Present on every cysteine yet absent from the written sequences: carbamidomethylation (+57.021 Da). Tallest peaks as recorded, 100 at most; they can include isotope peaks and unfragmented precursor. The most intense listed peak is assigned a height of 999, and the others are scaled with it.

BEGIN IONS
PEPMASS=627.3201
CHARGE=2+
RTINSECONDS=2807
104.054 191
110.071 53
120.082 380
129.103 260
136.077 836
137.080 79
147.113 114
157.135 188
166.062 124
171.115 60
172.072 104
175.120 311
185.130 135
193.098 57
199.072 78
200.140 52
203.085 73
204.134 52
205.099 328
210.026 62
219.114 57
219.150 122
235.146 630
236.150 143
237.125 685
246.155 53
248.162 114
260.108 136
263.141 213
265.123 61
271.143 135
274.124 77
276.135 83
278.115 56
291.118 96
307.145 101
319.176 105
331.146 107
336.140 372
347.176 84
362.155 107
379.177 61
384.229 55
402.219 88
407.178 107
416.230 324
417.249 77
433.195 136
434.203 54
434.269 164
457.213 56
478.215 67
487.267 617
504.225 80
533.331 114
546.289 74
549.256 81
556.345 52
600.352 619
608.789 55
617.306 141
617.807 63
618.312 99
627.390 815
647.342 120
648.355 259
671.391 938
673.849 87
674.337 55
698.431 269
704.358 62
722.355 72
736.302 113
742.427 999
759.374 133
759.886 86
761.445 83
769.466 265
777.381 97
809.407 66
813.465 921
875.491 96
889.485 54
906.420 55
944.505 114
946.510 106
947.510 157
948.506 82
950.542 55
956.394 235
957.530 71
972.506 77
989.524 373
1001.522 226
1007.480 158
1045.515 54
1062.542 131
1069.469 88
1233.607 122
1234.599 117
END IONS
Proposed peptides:
1. QMFLSTELQ(+0.98)R	weak
Measured neutral mass: 1252.626 Da
Peak annotations:
Imm-F: 120.08
y1: 175.12
Imm-M: 104.05
b2: 260.11
y5: 647.34
b3: 407.18
y3: 417.25
y4: 546.29

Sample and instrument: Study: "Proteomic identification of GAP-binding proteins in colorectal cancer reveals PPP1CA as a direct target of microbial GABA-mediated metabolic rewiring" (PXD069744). The material is from Homo sapiens. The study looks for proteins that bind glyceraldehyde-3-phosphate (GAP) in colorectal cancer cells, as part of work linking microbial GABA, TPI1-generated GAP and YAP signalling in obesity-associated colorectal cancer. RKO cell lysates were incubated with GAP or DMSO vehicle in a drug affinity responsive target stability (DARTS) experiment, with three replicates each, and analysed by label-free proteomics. Recorded for this sample: strain: RKO; material: cell lysate; health: colorectal cancer; treatment: glyceraldehyde 3-phosphate. Enzyme used for proteolysis: trypsin. Acquisition details: instrument Orbitrap Fusion Lumos, fragmentation HCD.